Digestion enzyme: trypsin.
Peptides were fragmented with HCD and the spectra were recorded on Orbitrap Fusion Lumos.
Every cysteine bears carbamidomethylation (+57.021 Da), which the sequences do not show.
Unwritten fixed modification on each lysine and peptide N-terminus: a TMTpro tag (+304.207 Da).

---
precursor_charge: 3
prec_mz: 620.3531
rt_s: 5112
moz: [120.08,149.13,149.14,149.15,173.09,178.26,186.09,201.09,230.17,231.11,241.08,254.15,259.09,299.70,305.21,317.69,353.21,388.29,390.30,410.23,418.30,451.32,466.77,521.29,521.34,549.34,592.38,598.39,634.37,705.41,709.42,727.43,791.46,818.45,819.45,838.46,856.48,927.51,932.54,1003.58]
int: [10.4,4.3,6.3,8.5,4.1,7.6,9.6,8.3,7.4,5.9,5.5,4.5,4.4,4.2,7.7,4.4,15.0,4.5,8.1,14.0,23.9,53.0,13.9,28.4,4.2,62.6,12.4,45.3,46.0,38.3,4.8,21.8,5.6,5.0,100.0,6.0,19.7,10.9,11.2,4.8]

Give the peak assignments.
451.32 -> y1, 598.39 -> y2, 299.70 -> y2²⁺, 727.43 -> y3, 856.48 -> y4, 927.51 -> y5, 521.29 -> b2, 634.37 -> b3, 705.41 -> b4, 819.45 -> b5, 932.54 -> b6, 1003.58 -> b7, 709.42 -> y3-H2O, 838.46 -> y4-H2O, 791.46 -> a5, 173.09 -> internal AE-CO, 186.09 -> internal AN, 201.09 -> internal AE, 241.08 -> internal EE-H2O, 259.09 -> internal EE, 120.08 -> F immonium, 305.21 -> intact tag

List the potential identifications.
TDIANLAEEFK
Probability correct: 99%

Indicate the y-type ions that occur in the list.
y1, y2, y3, y4 and y5.

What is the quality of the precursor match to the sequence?
We calculate m/z 620.3517, so the error is +2.2 ppm.

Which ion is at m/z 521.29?
Ion: b2. m/z: 521.29. Corresponds to the first 2 residues (TD), charge 1+.

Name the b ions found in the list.
b2, b3, b4, b5, b6 and b7.